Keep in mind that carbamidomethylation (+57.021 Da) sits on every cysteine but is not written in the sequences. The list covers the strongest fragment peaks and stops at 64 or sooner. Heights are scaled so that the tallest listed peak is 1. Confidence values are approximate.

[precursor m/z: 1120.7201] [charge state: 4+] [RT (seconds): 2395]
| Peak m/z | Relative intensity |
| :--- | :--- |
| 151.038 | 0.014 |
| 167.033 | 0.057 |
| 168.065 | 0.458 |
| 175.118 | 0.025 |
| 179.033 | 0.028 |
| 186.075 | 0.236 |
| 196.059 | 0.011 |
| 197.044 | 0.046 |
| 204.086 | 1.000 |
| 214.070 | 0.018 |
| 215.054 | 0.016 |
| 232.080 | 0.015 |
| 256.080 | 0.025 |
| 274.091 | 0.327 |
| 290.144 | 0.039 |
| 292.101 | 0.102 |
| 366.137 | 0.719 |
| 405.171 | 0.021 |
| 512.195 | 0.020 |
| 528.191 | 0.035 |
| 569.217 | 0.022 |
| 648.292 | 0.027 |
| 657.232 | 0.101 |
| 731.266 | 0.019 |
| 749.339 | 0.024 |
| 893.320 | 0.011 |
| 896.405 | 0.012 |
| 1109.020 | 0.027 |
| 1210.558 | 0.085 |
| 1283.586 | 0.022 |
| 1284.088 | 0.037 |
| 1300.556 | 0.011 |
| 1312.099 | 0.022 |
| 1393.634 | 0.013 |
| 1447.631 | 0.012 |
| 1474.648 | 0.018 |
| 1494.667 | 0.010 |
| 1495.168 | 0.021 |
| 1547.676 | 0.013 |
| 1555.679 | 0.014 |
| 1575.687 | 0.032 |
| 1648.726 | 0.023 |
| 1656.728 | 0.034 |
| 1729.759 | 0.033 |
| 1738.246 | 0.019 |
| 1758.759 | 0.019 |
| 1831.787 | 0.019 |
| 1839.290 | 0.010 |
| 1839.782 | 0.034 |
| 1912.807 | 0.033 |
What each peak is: ox HexNAc-2H2O 168.065, y1 175.118, ox HexNAc-H2O 186.075, ox HexNAc 204.086, ox NeuAc-H2O 274.091, y2 290.144, ox NeuAc 292.101, ox HexHexNAc 366.137, y3 405.171, ox HexHexNAcFuc 512.195, ox Hex2HexNAc 528.191, y6 648.292, ox HexHexNAcNeuAc 657.232, y7 749.339, y8 896.405, Y0^2+ 1109.020, Y1^2+ 1210.558, Y1+Fuc^2+ 1283.586, Y1+Fuc^2+ isotope 1284.088, Y2^2+ 1312.099
Hits:
* SLGSGGSVSQLFSN[+2262.8143]FTGSVDDR | probable
Mods: an N-glycan of composition HexNAc5Hex5Fuc1NeuAc1 on N14 | Calculated monoisotopic mass: 4478.8489 Da | Error: +0.5 ppm | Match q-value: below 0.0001 | Precursor neutral mass: 4478.851 Da

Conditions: The peptides come from proteins digested with trypsin. These are HCD spectra.